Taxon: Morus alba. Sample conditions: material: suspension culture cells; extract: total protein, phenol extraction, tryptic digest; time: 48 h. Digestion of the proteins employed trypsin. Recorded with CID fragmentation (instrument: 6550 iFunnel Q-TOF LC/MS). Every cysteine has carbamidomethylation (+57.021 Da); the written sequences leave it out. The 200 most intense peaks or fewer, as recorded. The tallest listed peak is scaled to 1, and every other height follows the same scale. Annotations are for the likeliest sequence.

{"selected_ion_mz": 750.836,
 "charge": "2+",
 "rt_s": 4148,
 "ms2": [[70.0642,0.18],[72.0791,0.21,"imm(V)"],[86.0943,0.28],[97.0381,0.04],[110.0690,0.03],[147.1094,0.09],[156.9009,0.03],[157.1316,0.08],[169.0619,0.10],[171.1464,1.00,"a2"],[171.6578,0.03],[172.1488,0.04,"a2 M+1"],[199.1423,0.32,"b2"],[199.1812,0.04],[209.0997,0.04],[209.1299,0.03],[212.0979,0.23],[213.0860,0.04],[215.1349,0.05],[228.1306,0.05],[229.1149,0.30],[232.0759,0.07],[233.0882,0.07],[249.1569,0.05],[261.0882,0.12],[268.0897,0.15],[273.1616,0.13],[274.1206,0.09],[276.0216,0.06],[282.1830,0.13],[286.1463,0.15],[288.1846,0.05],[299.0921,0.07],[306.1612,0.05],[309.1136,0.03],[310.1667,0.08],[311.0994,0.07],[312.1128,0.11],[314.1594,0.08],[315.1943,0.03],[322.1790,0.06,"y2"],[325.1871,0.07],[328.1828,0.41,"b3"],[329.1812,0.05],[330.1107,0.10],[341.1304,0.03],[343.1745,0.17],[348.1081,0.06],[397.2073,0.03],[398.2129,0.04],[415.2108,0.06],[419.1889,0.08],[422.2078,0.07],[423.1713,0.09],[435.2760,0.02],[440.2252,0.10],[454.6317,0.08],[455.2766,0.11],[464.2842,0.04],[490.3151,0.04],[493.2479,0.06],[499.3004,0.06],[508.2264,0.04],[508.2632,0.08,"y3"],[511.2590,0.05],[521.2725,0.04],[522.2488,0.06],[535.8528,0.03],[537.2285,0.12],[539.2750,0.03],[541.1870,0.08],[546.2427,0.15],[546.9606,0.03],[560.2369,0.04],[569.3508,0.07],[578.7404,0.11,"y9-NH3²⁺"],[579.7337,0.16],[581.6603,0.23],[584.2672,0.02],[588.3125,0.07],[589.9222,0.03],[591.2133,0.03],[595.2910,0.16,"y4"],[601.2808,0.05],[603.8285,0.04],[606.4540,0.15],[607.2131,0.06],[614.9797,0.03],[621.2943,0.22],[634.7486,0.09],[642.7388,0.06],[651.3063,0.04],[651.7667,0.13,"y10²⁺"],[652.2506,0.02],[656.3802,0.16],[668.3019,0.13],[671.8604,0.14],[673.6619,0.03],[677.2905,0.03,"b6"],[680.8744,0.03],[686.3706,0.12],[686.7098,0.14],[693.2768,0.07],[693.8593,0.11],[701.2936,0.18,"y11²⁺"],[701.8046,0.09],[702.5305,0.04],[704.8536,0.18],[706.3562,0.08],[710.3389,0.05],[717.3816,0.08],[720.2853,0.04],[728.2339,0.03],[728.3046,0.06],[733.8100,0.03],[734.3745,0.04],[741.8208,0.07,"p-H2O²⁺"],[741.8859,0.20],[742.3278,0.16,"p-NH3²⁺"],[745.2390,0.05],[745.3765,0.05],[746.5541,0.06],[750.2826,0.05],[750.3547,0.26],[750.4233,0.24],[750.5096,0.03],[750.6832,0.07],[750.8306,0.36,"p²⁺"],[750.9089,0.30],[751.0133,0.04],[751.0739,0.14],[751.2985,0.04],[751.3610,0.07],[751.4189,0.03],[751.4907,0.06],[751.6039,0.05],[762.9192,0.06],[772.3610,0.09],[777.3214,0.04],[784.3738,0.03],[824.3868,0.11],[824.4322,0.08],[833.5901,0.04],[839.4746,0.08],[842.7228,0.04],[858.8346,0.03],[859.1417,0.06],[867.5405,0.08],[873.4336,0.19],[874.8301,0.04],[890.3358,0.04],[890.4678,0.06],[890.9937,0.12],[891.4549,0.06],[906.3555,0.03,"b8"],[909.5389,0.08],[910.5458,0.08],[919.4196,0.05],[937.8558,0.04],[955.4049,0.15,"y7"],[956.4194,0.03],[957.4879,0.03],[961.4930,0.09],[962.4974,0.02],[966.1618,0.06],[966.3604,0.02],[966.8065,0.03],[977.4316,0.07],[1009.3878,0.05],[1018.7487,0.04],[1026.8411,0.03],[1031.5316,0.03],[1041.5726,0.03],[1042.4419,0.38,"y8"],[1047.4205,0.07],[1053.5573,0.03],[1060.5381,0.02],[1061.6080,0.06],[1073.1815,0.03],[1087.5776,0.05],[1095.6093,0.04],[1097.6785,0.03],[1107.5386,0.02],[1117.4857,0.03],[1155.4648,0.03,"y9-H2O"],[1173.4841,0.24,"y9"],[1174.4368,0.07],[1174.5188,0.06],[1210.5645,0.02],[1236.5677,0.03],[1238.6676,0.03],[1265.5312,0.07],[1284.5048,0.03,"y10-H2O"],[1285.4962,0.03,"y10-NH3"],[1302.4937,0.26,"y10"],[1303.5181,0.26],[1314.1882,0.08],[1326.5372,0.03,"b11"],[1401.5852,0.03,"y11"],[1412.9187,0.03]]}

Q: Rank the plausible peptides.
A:
1) VVEMSMNDSWFR	99%

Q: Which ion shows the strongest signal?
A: m/z 171.1464 = a2; the first 2 residues (VV), charge 1+, minus CO.

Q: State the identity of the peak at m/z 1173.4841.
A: The peak at m/z 1173.4841 is y9: the last 9 residues (MSMNDSWFR), charge 1+.

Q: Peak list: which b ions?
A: b2, b3, b6, b8 and b11.